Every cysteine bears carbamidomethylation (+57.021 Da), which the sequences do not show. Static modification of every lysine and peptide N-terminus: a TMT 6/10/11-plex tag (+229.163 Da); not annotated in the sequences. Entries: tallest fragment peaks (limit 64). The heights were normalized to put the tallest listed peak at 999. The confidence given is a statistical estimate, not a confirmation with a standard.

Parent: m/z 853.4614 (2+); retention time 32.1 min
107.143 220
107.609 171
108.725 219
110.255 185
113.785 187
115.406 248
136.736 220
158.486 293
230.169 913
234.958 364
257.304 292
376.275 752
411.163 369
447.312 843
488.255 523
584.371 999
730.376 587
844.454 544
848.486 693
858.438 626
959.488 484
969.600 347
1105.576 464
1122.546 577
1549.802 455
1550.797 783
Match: EELEQTYHAK - confident
PTMs: only the fixed ones
Error: -0.4 ppm
Intensity explained: 65%
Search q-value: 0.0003
Protein match: Lamin B1 (LMNB1, A0ABI7YMP2)
Residues: 299-308
Protein's organism: Felis catus
Precursor neutral mass: 1704.908 Da
Order not fixed by the main ion series: E1-E2
Peak identities: 230.17 is intact tag; 376.28 is y1; 447.31 is y2; 488.26 is b2; 584.37 is y3; 730.38 is b4; 844.45 is parent-H2O 2+; 848.49 is y5; 858.44 is b5; 959.49 is b6; 1105.58 is y7; 1122.55 is b7

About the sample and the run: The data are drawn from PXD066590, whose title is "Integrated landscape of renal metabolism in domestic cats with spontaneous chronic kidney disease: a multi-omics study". Sample from Felis catus. Sample details: material: kidney cortex. The digesting enzyme was trypsin. Spectrometer: Orbitrap Fusion Lumos.